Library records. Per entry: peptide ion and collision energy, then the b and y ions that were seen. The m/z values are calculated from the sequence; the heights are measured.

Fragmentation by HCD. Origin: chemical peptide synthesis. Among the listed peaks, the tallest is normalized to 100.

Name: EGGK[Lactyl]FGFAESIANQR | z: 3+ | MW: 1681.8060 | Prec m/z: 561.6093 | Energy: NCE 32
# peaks
1092.5432 1 "y10"; 1082.4789 1 "b10"; 1035.5217 1 "y9"; 995.4469 3 "b9"; 888.4534 7 "y8";
866.4043 8 "b8"; 817.4163 26 "y7"; 795.3672 14 "b7"; 777.3890 1 "y14(2+)"; 688.3737 44 "y6";
648.2988 7 "b6"; 620.3094 2 "y11(2+)"; 601.3416 20 "y5"; 598.2852 1 "b11(2+)"; 591.2773 9 "b5";
541.7431 1 "b10(2+)"; 518.2645 4 "y9(2+)"; 498.2271 1 "b9(2+)"; 488.2576 100 "y4"; 444.2089 12 "b4";
433.7058 3 "b8(2+)"; 417.2205 28 "y3"; 344.6905 3 "y6(2+)"; 324.6530 3 "b6(2+)"; 303.1775 7 "y2";
301.1745 4 "y5(2+)"; 244.6324 1 "y4(2+)"; 244.0928 11 "b3"; 187.0713 4 "b2"; 175.1190 22 "y1"
//

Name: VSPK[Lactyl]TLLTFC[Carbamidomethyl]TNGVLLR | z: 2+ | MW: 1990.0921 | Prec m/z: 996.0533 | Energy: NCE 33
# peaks
1219.6392 20 "b10"; 772.4676 39 "y7"; 698.4083 11 "b6"; 671.4199 17 "y6"; 557.3770 26 "y5";
500.3555 13 "y4"; 484.2766 15 "b4"; 401.2871 36 "y3"; 288.2030 27 "y2"; 187.1077 14 "b2";
175.1190 100 "y1"
//

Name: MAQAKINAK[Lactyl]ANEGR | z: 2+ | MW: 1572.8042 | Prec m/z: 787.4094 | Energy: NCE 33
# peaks
1044.5432 89 "y9"; 931.4592 100 "y8"; 817.4163 23 "y7"; 746.3792 26 "y6"; 546.2631 26 "y5";
522.7753 1 "y9(2+)"; 475.2259 15 "y4"; 361.1830 7 "y3"; 232.1404 16 "y2"; 175.1190 10 "y1"
//

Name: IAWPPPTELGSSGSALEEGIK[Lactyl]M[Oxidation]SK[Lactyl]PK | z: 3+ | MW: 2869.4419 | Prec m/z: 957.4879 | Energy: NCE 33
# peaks
1822.8857 3 "b18"; 1808.8947 3 "y16"; 1451.7166 6 "b15"; 1419.7400 10 "y11"; 1380.6794 4 "b14";
1306.6559 31 "y10"; 1250.6281 25 "y23(2+)"; 1236.6259 3 "b12"; 1202.1016 19 "y22(2+)"; 1177.6133 38 "y9";
1153.5752 3 "y21(2+)"; 1062.5619 5 "b10"; 1048.5707 50 "y8"; 1005.5404 5 "b9"; 991.5493 10 "y7";
892.4564 7 "b8"; 878.4652 52 "y6"; 678.3491 35 "y5"; 653.8316 3 "y10(2+)"; 589.3103 3 "y9(2+)";
565.3133 5 "b5"; 531.3137 26 "y4"; 496.2783 3 "y7(2+)"; 468.2605 21 "b4"; 444.2816 29 "y3";
439.7362 14 "y6(2+)"; 371.2078 18 "b3"; 244.1656 100 "y2"; 185.1284 14 "b2"; 147.1128 20 "y1"
//

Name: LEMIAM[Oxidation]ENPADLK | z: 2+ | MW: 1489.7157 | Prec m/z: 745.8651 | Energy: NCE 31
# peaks
1248.5963 1 "y11"; 1117.5558 18 "y10"; 1004.4717 49 "y9"; 948.4165 9 "b8"; 933.4346 28 "y8";
834.3736 3 "b7"; 786.3992 19 "y7"; 657.3566 19 "y6"; 558.2956 1 "b5"; 543.3137 52 "y5";
502.7395 5 "y9(2+)"; 487.2585 6 "b4"; 467.2209 1 "y8(2+)"; 446.2609 2 "y4"; 375.2238 17 "y3";
374.1744 44 "b3"; 329.1819 4 "y6(2+)"; 260.1969 12 "y2"; 243.1339 100 "b2"; 147.1128 45 "y1"
//

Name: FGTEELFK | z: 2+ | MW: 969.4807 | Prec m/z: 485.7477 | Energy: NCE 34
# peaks
823.4196 100 "y7"; 766.3981 36 "y6"; 677.3141 3 "b6"; 665.3505 22 "y5"; 564.2300 2 "b5";
536.3079 20 "y4"; 407.2653 20 "y3"; 306.1448 3 "b3"; 294.1812 48 "y2"; 205.0972 31 "b2";
147.1128 44 "y1"
//

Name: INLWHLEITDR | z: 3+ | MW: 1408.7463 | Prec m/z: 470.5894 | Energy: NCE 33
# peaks
1069.5425 26 "y8"; 883.4632 72 "y7"; 746.4043 100 "y6"; 648.8384 11 "y10(2+)"; 633.3203 65 "y5";
535.2749 15 "y8(2+)"; 504.2776 28 "y4"; 442.2352 65 "y7(2+)"; 391.1936 19 "y3"; 341.2183 3 "b3";
290.1459 3 "y2"; 228.1343 38 "b2"; 175.1190 52 "y1"
//

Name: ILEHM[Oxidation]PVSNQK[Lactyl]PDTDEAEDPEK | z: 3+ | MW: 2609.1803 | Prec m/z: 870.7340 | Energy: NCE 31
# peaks
1445.6278 6 "y12"; 1365.6831 9 "b11"; 1245.5117 100 "y11"; 1165.5670 22 "b10"; 1148.4590 7 "y10";
1037.5084 3 "b9"; 1033.4320 14 "y9"; 932.3843 12 "y8"; 923.4655 5 "b8"; 836.4335 10 "b7";
817.3574 13 "y7"; 787.3469 2 "y13(2+)"; 737.3651 2 "b6"; 723.3176 9 "y12(2+)"; 688.3148 3 "y6";
683.3452 11 "b11(2+)"; 640.3123 24 "b5"; 623.2595 14 "y11(2+)"; 617.2777 8 "y5"; 583.2872 6 "b10(2+)";
493.2769 6 "b4"; 488.2351 9 "y4"; 418.7204 3 "b7(2+)"; 373.2082 48 "y3"; 320.6598 1 "b5(2+)";
276.1554 1 "y2"; 227.1754 2 "b2"; 187.1077 2 "y3(2+)"; 147.1128 7 "y1"
//

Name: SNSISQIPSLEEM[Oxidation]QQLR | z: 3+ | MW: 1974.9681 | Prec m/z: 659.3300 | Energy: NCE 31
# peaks
1359.6937 1 "y11"; 1246.6096 17 "y10"; 1149.5569 19 "y9"; 1062.5248 5 "y8"; 949.4407 21 "y7";
914.4578 4 "b9"; 887.9538 5 "y15(2+)"; 844.4378 5 "y14(2+)"; 827.4258 6 "b8"; 820.3982 20 "y6";
787.8958 12 "y13(2+)"; 744.3798 3 "y12(2+)"; 730.3730 8 "b7"; 691.3556 17 "y5"; 623.8085 53 "y10(2+)";
617.2889 16 "b6"; 544.3202 25 "y4"; 531.7661 2 "y8(2+)"; 489.2303 8 "b5"; 416.2616 16 "y3";
410.7027 8 "y6(2+)"; 346.1814 6 "y5(2+)"; 289.1143 44 "b3"; 288.2030 54 "y2"; 202.0822 41 "b2";
175.1190 100 "y1"
//

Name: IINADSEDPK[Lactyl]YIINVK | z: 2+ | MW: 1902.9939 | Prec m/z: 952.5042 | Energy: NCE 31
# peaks
1677.8330 12 "y14"; 1563.7900 10 "y13"; 1544.7843 2 "b13"; 1492.7529 19 "y12"; 1431.7002 1 "b12";
1377.7261 29 "y11"; 1318.6161 2 "b11"; 1290.6940 15 "y10"; 1161.6514 30 "y9"; 1155.5529 3 "b10";
1046.6245 100 "y8"; 955.4367 2 "b9"; 949.5717 4 "y7"; 858.3840 5 "b8"; 839.4202 2 "y14(2+)";
749.4556 28 "y6"; 743.3570 6 "b7"; 659.8117 2 "b11(2+)"; 614.3144 4 "b6"; 586.3923 34 "y5";
581.3293 4 "y9(2+)"; 527.2824 13 "b5"; 523.8159 12 "y8(2+)"; 473.3082 80 "y4"; 412.2554 17 "b4";
360.2242 68 "y3"; 341.2183 93 "b3"; 246.1812 18 "y2"; 227.1754 78 "b2"; 147.1128 38 "y1"
//

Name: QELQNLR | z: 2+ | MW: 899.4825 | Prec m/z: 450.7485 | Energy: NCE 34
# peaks
772.4312 19 "y6"; 726.3781 1 "b6"; 643.3886 100 "y5"; 530.3045 85 "y4"; 402.2459 60 "y3";
371.1925 5 "b3"; 288.2030 45 "y2"; 265.6559 1 "y4(2+)"; 258.1085 8 "b2"; 175.1190 69 "y1"
//

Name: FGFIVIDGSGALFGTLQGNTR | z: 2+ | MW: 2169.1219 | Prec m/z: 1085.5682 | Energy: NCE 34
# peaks
1705.8867 30 "y17"; 1606.8184 60 "y16"; 1493.7343 91 "y15"; 1378.7074 100 "y14"; 1321.6859 17 "y13";
1234.6538 35 "y12"; 1177.6324 23 "y11"; 1177.6252 23 "b12"; 993.5112 42 "y9"; 993.5040 42 "b10";
849.4505 12 "b8"; 846.4428 41 "y8"; 792.4291 10 "b7"; 688.3737 14 "y6"; 575.2896 12 "y5";
564.3181 16 "b5"; 465.2496 40 "b4"; 447.2310 27 "y4"; 352.1656 97 "b3"; 205.0972 17 "b2";
175.1190 65 "y1"
//

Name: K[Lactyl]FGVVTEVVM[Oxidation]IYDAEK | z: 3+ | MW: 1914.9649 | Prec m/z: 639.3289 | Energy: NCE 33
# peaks
1083.5391 13 "y9"; 984.4706 36 "y8"; 932.5088 23 "b8"; 885.4022 82 "y7"; 833.4404 75 "b7";
738.3668 89 "y6"; 704.3978 17 "b6"; 625.2828 100 "y5"; 603.3501 32 "b5"; 516.2922 11 "b9(2+)";
504.2816 51 "b4"; 492.7390 11 "y8(2+)"; 466.7580 12 "b8(2+)"; 462.2195 34 "y4"; 405.2133 27 "b3";
348.1918 39 "b2"; 347.1925 43 "y3"; 276.1554 23 "y2"; 147.1128 36 "y1"
//